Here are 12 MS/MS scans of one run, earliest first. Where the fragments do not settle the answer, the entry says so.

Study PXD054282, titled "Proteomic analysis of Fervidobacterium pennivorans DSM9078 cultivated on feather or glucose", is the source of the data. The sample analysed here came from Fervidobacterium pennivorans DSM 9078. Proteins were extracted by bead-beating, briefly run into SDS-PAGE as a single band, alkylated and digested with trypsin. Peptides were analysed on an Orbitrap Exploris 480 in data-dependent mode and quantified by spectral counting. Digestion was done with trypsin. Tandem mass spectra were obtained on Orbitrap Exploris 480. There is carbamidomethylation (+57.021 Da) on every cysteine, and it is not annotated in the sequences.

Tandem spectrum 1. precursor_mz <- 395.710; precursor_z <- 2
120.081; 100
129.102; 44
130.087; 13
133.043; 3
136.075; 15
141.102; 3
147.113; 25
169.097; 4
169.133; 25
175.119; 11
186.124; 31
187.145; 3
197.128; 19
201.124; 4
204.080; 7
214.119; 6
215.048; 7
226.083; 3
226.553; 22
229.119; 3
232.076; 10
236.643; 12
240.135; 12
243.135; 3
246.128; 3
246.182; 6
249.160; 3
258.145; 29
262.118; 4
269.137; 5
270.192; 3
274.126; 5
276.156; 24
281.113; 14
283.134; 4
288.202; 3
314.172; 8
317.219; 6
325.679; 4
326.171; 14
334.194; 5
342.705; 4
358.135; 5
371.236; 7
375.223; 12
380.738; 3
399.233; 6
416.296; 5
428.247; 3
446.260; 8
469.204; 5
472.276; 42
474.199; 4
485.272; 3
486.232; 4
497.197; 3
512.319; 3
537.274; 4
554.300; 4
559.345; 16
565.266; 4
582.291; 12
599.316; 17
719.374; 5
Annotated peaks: {"y1-H2O": 129.10, "y1-NH3": 130.09, "imm(C(cam))": 133.04, "y1": 147.11, "a2": 204.08, "b2": 232.08, "y2": 246.18, "y3": 317.22, "y4-H2O": 428.25, "y4": 446.26, "b4": 474.20, "y5": 559.35, "y6": 719.37}
Best candidate: ACLEAVK - 90%
Peptide ends: one end was not made by the enzyme

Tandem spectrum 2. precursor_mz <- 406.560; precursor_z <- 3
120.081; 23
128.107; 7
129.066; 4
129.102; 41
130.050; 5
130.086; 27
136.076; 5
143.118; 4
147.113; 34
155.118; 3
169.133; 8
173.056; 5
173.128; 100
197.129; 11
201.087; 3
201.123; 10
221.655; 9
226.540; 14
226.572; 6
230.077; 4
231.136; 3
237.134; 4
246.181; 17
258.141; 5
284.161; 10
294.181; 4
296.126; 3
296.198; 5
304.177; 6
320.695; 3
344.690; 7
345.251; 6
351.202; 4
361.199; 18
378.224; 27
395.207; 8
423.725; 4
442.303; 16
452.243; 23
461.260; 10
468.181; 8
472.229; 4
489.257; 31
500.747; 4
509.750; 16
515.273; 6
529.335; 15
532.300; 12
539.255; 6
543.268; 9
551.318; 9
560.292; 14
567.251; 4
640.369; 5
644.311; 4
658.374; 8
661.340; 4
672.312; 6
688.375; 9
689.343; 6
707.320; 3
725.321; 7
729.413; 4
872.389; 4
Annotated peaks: {"imm(F)": 120.08, "y1-H2O": 129.10, "y1-NH3": 130.09, "y1": 147.11, "internal-PV-CO": 169.13, "y3++": 173.13, "internal-PV": 197.13, "internal-AE": 201.09, "y4++": 221.66, "y2": 246.18, "internal-SPV": 284.16, "internal-PVV": 296.20, "b2": 304.18, "y3": 345.25, "b3": 361.20, "y4": 442.30, "a4": 461.26, "b4-NH3": 472.23, "b4": 489.26, "y5": 529.34, "a5": 532.30, "b5-NH3": 543.27, "b5": 560.29, "y6-H2O": 640.37, "y6": 658.37, "a6": 661.34, "b6-NH3": 672.31, "b6": 689.34, "y7": 729.41}
Best candidate: RFGQAESPVVK - 99%
Peptide ends: one end was not made by the enzyme

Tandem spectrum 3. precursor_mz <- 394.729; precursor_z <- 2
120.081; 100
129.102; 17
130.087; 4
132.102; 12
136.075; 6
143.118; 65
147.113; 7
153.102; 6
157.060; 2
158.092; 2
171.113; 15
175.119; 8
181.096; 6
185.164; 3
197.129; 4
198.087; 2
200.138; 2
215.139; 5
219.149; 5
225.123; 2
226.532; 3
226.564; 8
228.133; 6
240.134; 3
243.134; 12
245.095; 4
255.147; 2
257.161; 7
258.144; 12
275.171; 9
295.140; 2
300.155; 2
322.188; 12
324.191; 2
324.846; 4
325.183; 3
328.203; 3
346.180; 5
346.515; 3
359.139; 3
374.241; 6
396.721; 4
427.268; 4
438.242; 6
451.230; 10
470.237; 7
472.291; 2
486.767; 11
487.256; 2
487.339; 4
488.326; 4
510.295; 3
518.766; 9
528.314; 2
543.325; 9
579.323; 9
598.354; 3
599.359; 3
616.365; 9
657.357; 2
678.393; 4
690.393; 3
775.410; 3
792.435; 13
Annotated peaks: {"y1": 132.10, "b3-NH3": 240.13, "y2-H2O": 243.13, "b3": 257.16, "b5": 427.27, "b6": 528.31, "b7": 657.36}
Best candidate: KGAGITEL - 50%

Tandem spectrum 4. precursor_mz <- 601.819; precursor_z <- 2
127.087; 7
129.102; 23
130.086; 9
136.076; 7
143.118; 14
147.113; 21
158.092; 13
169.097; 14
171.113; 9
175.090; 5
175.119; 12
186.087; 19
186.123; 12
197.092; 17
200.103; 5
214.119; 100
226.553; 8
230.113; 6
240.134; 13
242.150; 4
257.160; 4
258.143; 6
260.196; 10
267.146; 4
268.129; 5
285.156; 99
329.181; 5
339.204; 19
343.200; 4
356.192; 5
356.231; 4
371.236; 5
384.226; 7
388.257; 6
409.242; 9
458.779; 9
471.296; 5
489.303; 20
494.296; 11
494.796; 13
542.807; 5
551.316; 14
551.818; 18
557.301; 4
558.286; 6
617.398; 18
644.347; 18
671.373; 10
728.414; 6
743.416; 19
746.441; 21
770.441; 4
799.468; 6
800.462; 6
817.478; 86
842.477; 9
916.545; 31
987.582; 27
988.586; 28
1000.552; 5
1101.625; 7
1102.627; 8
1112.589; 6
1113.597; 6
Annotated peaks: {"y1-NH3": 158.09, "a2": 175.09, "y1": 175.12, "y8": 644.35, "y9": 743.42, "y10": 842.48, "y12": 1000.55}
Best candidate: AMSAVVGAAAAGAR - 85%
Peptide ends: one end was not made by the enzyme

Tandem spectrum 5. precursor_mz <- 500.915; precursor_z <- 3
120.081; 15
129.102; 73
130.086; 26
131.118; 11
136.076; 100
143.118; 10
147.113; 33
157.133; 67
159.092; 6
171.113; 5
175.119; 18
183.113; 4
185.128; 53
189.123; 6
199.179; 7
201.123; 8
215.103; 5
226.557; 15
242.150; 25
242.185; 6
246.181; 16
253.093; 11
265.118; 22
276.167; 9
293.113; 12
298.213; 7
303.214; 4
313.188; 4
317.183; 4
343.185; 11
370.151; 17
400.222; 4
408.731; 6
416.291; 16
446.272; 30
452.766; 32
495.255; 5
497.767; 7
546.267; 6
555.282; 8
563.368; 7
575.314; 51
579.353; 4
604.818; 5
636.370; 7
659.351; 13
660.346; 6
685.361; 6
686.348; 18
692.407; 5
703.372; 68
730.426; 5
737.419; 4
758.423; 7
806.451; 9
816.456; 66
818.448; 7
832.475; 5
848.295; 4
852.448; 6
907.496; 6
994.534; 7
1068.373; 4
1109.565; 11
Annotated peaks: {"imm(F)": 120.08, "imm(Y)": 136.08, "y1": 175.12, "a2": 265.12, "b2": 293.11, "y2": 303.21, "y8++": 497.77, "y9++": 555.28, "y4": 563.37, "y10++": 604.82, "y5": 692.41, "y6": 806.45, "y7": 907.50, "y8": 994.53, "y9": 1109.57}
Best candidate: YEVDSTNEFLKR - 99%
Peptide ends: one end was not made by the enzyme

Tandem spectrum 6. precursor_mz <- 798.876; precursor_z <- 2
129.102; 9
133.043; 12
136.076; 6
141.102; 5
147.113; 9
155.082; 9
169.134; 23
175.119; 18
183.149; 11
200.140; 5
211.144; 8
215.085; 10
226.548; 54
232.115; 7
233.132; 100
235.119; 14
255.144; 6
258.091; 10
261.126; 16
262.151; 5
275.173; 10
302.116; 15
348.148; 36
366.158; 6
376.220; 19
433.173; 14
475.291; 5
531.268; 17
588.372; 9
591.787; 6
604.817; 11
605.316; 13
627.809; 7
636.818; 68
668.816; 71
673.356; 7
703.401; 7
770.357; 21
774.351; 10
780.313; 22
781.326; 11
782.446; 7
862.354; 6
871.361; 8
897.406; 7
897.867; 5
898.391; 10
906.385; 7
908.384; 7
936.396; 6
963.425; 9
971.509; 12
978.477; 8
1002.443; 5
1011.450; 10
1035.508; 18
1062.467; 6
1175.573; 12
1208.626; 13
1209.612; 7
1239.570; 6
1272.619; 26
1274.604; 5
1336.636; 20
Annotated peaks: {"y1-H2O": 129.10, "y1": 147.11, "y2-H2O": 200.14, "a2": 233.13, "b2": 261.13, "y3": 275.17, "y4": 376.22, "y5": 475.29, "y6": 588.37, "y12++": 591.79, "y14++": 668.82, "y7": 703.40, "y13": 1239.57, "y14": 1336.64}
Best candidate: M[+15.9949]IPGM[+31.9898]GGAMDLVTGAK - 50% / M[+15.9949]IPGMGGAM[+31.9898]DLVTGAK - 35%

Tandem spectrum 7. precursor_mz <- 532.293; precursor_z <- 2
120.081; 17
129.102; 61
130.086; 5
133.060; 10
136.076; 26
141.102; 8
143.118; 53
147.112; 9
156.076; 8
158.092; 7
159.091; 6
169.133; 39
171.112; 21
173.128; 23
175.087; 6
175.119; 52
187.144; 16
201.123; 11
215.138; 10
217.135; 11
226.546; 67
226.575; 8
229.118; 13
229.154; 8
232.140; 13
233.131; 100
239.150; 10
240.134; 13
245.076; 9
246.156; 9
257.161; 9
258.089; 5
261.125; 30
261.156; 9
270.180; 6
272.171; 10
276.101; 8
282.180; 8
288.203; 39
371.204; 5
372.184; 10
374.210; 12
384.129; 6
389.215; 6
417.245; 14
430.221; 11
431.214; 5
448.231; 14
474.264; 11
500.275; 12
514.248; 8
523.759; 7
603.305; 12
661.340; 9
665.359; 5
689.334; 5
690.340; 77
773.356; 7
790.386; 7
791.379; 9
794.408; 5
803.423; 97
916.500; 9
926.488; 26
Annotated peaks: {"y1": 133.06, "imm(Y)": 136.08, "a2": 143.12, "b2": 171.11, "y2": 261.16, "b3": 270.18, "y3-H2O": 371.20, "y3-NH3": 372.18, "y3": 389.22, "y5": 665.36, "y6": 794.41, "b7": 803.42}
Best candidate: GIVEYIQKN - 98%
Peptide ends: one end was not made by the enzyme

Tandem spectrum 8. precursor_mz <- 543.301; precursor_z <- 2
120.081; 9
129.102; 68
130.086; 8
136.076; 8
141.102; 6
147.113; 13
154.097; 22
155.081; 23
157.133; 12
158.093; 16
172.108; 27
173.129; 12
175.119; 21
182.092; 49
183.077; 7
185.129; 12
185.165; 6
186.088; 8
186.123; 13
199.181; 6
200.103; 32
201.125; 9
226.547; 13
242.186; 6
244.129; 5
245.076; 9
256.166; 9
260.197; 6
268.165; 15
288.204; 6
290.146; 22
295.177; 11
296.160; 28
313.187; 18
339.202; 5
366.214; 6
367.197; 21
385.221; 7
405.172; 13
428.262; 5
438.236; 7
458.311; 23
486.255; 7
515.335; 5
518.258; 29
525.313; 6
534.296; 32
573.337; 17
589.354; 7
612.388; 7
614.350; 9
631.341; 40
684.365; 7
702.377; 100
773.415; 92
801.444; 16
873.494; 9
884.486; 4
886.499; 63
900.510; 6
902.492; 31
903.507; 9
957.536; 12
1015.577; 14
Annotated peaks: {"internal-AI-CO": 157.13, "a2": 172.11, "b2-H2O": 182.09, "b2-NH3": 183.08, "internal-AI": 185.13, "b2": 200.10, "internal-AIA": 256.17, "y2": 290.15, "b3-H2O": 295.18, "b3-NH3": 296.16, "b3": 313.19, "b4-H2O": 366.21, "b4-NH3": 367.20, "internal-IDR": 385.22, "y3": 405.17, "b5-NH3": 438.24, "y4": 518.26, "p-H2O++": 534.30, "y5": 631.34, "y6-H2O": 684.37, "y6": 702.38, "y7": 773.42, "y8": 886.50, "y9": 957.54}
Best candidate: QAIAALIDRD - 50% / QALAALIDRD - 50%

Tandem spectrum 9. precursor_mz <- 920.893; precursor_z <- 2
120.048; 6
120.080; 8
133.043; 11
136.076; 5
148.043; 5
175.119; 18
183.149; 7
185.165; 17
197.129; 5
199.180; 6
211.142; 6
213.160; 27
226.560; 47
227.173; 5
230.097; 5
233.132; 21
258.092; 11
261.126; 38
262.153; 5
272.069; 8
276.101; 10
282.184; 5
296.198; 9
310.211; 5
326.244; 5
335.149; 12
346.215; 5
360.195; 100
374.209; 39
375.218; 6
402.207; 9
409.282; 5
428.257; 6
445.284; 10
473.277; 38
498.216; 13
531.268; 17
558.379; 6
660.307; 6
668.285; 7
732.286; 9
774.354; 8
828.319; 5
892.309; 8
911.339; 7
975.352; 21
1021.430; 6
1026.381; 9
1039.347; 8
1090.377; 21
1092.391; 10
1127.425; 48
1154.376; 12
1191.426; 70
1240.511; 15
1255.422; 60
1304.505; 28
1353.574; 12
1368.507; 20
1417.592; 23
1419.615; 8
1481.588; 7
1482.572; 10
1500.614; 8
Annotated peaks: {"imm(C(cam))": 133.04, "imm(Y)": 136.08, "y1": 175.12, "a2": 185.17, "b2": 213.16, "b3-CH4SO": 296.20, "y2": 335.15, "b3": 360.20, "internal-LM[+15.9949]L": 374.21, "b4-CH4SO": 409.28, "a4": 445.28, "b4": 473.28, "y3": 498.22, "y7": 1039.35, "y8": 1154.38, "y9": 1255.42, "y10": 1368.51, "y11": 1481.59}
Best candidate: VLM[+15.9949]LITDM[+31.9898]CSMYCR - 70% / VLM[+15.9949]LITDMCSM[+31.9898]YCR - 20%

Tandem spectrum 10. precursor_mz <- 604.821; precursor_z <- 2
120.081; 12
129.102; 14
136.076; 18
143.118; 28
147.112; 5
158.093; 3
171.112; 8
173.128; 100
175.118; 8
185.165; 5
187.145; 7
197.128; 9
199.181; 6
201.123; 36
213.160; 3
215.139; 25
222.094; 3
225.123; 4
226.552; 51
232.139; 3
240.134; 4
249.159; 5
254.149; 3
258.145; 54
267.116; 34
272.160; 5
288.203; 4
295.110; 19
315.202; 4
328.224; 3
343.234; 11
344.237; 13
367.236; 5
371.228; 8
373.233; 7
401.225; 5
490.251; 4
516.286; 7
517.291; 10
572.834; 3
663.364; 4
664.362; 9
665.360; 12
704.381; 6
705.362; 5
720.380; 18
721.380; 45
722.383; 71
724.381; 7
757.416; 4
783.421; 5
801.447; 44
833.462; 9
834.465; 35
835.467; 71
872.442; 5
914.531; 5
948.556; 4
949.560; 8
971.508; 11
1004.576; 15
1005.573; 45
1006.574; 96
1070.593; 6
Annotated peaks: {"imm(Y)": 136.08, "y1-NH3": 158.09, "y1": 175.12, "a2": 267.12, "y2": 288.20, "b2": 295.11, "y7++": 401.23, "y6": 704.38, "b6": 705.36, "y7-H2O": 783.42, "y7": 801.45, "y8": 914.53}
Best candidate: MYIPSLSEIR - 85%

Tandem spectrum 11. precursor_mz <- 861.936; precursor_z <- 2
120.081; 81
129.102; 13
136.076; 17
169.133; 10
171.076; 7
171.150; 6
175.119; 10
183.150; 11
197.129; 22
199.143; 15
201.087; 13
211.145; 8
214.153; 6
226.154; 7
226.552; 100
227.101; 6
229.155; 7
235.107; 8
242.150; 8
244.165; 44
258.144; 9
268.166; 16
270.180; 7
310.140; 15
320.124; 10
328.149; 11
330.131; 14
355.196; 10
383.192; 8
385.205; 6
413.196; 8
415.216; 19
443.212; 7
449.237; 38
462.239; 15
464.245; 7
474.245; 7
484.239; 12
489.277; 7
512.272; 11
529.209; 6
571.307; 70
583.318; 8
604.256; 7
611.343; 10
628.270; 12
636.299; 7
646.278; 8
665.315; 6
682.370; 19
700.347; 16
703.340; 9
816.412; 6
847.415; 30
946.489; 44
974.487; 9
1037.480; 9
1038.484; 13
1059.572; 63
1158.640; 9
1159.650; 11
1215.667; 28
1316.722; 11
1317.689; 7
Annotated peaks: {"imm(F)": 120.08, "y1-H2O": 129.10, "y2-H2O": 226.15, "internal-EP": 227.10, "internal-FS": 235.11, "y2": 244.17, "internal-TGV": 258.14, "internal-GVI": 270.18, "internal-EPT-H2O": 310.14, "b3": 320.12, "internal-EPT": 328.15, "y3-H2O": 355.20, "y5": 571.31, "b7-H2O": 646.28, "y6": 700.35, "y7": 847.42, "y8": 946.49, "y9": 1059.57, "y10": 1158.64, "y10 13C": 1159.65, "y11": 1215.67, "y12": 1316.72}
Best candidate: GDFSTGVIVFEPTEPK - 99%
Peptide ends: one end was not made by the enzyme

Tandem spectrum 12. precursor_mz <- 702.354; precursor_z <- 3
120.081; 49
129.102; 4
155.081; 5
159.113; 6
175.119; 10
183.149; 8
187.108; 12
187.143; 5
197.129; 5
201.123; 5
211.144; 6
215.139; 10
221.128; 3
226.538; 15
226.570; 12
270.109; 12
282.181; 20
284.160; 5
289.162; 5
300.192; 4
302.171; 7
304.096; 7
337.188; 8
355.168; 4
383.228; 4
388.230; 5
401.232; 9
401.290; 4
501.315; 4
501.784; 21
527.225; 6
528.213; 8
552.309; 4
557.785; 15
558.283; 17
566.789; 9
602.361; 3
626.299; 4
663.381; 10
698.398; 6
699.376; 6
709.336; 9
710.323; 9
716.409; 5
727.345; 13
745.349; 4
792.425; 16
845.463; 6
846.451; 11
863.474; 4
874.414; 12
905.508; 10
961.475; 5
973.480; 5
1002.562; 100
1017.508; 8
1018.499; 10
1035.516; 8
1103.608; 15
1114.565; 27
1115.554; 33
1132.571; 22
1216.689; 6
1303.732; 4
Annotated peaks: {"imm(F)": 120.08, "internal-PG": 155.08, "y1": 175.12, "internal-TL-CO": 187.14, "internal-VP": 197.13, "internal-TL": 215.14, "internal-PGD": 270.11, "y2": 289.16, "internal-GMD": 304.10, "y3": 388.23, "y4": 501.32, "b5-H2O": 527.23, "b5-NH3": 528.21, "y10-H2O++": 557.79, "y10-NH3++": 558.28, "y10++": 566.79, "y5": 602.36, "b6-H2O": 626.30, "y6-H2O": 698.40, "y6-NH3": 699.38, "b7-H2O": 709.34, "b7-NH3": 710.32, "y6": 716.41, "b7": 727.35, "y7-H2O": 845.46, "y7-NH3": 846.45, "y7": 863.47, "b8": 874.41, "y8-NH3": 961.48, "b9": 973.48, "y9-H2O": 1017.51, "y9-NH3": 1018.50, "y9": 1035.52, "y10-H2O": 1114.57, "y10-NH3": 1115.55, "y10": 1132.57}
Best candidate: QLGMDVT[-18.0106]FVPGDFNTLVNR - 85%